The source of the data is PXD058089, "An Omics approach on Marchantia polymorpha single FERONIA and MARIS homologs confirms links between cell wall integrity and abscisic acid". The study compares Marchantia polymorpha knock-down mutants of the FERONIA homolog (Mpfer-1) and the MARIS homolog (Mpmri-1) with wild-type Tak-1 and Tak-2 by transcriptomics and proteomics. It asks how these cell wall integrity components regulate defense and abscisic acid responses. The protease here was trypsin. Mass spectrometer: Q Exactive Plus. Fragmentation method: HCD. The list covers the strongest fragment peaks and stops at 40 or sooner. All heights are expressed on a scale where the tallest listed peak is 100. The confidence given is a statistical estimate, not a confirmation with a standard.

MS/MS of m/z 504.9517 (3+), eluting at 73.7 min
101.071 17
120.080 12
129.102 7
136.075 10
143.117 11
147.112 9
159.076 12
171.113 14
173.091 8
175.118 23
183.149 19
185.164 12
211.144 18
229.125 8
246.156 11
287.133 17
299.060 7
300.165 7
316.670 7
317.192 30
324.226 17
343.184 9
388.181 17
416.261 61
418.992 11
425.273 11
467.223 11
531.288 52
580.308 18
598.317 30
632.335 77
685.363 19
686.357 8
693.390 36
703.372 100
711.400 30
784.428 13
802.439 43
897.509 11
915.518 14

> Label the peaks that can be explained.
y1 +R at 175.12, y2 +A at 246.16, y3 +A at 317.19, y4 +V at 416.26, y5 +D at 531.29, y6 +T at 632.34, y6++ at 316.67, y7 +A at 703.37, y8 +V at 802.44, y9 +L at 915.52, b2 +TG at 159.08, b3 +Q at 287.13, b4 +T at 388.18, b6 +PI at 598.32, b7 +L at 711.40, y2-NH3 at 229.13, y3-NH3 at 300.17, y7-H2O at 685.36, y7-H2O++ at 343.18, y8-H2O at 784.43, y9-H2O at 897.51, b5-H2O at 467.22, b6-H2O at 580.31, b7-H2O at 693.39, internal VA-CO at 143.12, internal VA at 171.11, internal AT at 173.09, internal PI-CO at 183.15, internal PI at 211.14, internal PIL at 324.23, internal TPIL at 425.27, immonium Q at 101.07

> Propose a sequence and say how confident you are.
TGQTPILVATDVAAR
How sure: 99%
Other contenders: none

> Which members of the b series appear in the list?
b2, b3, b4, b6 and b7.